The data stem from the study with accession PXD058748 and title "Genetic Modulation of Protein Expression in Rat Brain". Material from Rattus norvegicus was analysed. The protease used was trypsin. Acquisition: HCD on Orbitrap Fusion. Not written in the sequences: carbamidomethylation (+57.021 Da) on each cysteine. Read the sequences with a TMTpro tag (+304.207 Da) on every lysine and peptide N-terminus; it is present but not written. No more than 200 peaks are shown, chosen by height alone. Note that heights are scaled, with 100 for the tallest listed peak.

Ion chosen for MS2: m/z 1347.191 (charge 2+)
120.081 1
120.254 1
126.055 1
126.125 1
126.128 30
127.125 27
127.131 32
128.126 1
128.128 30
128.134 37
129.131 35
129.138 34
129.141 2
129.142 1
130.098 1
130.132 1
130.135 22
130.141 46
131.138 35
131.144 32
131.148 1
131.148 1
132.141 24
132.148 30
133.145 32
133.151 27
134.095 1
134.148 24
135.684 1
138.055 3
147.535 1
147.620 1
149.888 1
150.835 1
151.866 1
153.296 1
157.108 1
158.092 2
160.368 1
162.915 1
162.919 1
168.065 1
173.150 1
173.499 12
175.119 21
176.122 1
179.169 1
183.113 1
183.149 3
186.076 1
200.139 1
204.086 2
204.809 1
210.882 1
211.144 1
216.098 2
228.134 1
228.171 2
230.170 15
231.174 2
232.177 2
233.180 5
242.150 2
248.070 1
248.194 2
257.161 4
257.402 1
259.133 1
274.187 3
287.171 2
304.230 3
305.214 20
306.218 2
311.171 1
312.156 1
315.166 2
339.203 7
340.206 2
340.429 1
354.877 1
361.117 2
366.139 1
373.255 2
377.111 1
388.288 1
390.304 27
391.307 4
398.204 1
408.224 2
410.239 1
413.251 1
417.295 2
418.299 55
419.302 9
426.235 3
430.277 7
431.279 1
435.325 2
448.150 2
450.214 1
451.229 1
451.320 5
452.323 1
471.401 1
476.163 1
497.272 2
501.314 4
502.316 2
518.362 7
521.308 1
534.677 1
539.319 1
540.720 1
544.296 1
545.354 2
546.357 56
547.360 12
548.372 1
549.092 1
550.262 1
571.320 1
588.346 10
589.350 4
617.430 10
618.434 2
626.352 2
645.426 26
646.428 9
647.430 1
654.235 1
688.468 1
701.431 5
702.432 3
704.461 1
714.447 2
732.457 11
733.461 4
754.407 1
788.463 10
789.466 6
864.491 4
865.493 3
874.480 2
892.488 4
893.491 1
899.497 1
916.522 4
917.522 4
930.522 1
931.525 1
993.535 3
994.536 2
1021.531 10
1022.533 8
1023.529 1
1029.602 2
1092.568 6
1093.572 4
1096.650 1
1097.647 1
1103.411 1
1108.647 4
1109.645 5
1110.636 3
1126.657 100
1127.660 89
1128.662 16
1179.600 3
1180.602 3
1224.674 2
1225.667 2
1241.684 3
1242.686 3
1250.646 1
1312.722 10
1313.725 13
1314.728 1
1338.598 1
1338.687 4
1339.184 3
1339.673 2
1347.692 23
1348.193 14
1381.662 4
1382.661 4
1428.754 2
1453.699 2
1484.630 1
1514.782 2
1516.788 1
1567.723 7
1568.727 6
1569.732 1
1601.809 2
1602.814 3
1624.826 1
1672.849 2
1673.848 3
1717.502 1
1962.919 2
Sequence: LQVSCEASSDADPLQSLSAGVVR
P(correct): 0.99
Theoretical neutral mass: 2692.3662 Da; Matched intensity: 87%; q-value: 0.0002; Protein match: RCG20739, isoform CRA_b (Gon7, A6JEL5); Location: 17-39; Taxon: Rattus norvegicus
Matched peaks:
y1: 175.12
y2: 274.19
y3: 373.26
y4: 430.28
y5: 501.31
y6: 588.35
y7: 701.43
y8: 788.46
y9: 916.52
y10: 1029.60
y11: 1126.66
y12: 1241.68
y13: 1312.72
y15: 1514.78
y16: 1601.81
y17: 1672.85
b1: 418.30
b2: 546.36
b3: 645.43
b4: 732.46
b5: 892.49
b6: 1021.53
b7: 1092.57
b8: 1179.60
b10: 1381.66
b12: 1567.72
y1-H2O: 157.11
y1-NH3: 158.09
y2-NH3: 257.16
y4-NH3: 413.25
y6-NH3: 571.32
y9-NH3: 899.50
y11-H2O: 1108.65
b4-H2O: 714.45
b5-H2O: 874.48
a1: 390.30
a2: 518.36
a3: 617.43
a4: 704.46
a5: 864.49
a6: 993.54
precursor-NH3(2+): 1338.69
int PL-CO: 183.15
int QV-CO: 200.14
int PL: 211.14
int QS: 216.10
int QV: 228.13
int LQ: 242.15
int SC: 248.07
int QVS: 315.17
int PLQ: 339.20
int CEA: 361.12
int SCE: 377.11
int PLQS: 426.24
int SCEA: 448.15
int PLQSL: 539.32
int PLQSLS: 626.35
intact tag: 305.21
tag reporter: 126.13
tag reporter: 126.13
tag reporter: 127.13
tag reporter: 127.13
tag reporter: 128.13
tag reporter: 128.13
tag reporter: 128.13
tag reporter: 129.13
tag reporter: 129.14
tag reporter: 129.14
tag reporter: 129.14
tag reporter: 130.13
tag reporter: 130.14
tag reporter: 130.14
tag reporter: 131.14
tag reporter: 131.14
tag reporter: 131.15
tag reporter: 131.15
tag reporter: 132.14
tag reporter: 132.15
tag reporter: 133.15
tag reporter: 133.15
tag reporter: 134.15
y1+i: 176.12
intact tag+i: 306.22
int PLQ+i: 340.21
a1+i: 391.31
b1+i: 419.30
y4+i: 431.28
y5+i: 502.32
b2+i: 547.36
y6+i: 589.35
a3+i: 618.43
b3+i: 646.43
b3+2i: 647.43
y7+i: 702.43
b4+i: 733.46
y8+i: 789.47
a5+i: 865.49
b5+i: 893.49
y9+i: 917.52
a6+i: 994.54
b6+i: 1022.53
b6+2i: 1023.53
b7+i: 1093.57
y11-H2O+i: 1109.65
y11+i: 1127.66
y11+2i: 1128.66
b8+i: 1180.60
y12+i: 1242.69
y13+i: 1313.73
y13+2i: 1314.73
precursor-NH3(2+)+i: 1339.18
b10+i: 1382.66
b12+i: 1568.73
b12+2i: 1569.73
y16+i: 1602.81
y17+i: 1673.85